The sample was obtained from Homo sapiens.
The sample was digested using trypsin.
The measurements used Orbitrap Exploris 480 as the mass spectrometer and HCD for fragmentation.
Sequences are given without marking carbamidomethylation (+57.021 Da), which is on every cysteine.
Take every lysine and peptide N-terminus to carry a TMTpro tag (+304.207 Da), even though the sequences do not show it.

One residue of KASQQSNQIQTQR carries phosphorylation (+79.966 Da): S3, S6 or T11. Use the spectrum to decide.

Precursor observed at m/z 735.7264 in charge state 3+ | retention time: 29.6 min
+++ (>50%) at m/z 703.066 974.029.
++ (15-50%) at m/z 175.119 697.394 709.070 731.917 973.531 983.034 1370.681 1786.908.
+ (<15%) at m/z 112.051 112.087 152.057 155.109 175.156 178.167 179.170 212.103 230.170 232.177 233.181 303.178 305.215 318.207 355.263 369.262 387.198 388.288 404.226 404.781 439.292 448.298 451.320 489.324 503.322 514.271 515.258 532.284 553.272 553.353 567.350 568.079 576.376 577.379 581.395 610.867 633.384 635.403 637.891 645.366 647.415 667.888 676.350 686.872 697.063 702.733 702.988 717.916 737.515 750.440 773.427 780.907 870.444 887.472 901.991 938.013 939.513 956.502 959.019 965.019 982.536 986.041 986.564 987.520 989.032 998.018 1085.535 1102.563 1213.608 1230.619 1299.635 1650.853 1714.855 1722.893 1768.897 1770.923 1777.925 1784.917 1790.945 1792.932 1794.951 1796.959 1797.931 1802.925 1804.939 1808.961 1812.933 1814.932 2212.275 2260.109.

The residue carrying it is S3: KAS(+79.97)QQSNQIQTQR. Supporting ion data: y9 at 1102.563 and y10 at 1230.619. Fit: S3, not S6. Checked against y4 at 532.284, y9 at 1102.563 and y10 at 1230.619: S3 fits, no fit for T11.

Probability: 0.99
Identified fragments: 175.12 is y1, 303.18 is y2, 404.23 is y3, 532.28 is y4, 645.37 is y5, 773.43 is y6, 887.47 is y7, 1102.56 is y9, 1230.62 is y10, 737.52 is b1, 369.26 is b1^2, 404.78 is b2^2, 780.91 is b8^2, 387.20 is y3-17, 514.27 is y4-18, 515.26 is y4-17, 870.44 is y7-17, 1085.54 is y9-17, 1299.64 is y11-98, 1370.68 is y12-98, 439.29 is b3-98^2, 503.32 is b4-98^2, 567.35 is b5-98^2, 610.87 is b6-98^2, 667.89 is b7-98^2, 731.92 is b8-98^2, 1784.92 is b10-17, 703.07 is precursor-98^3, 112.09 is imm. R-17, 305.22 is tag ion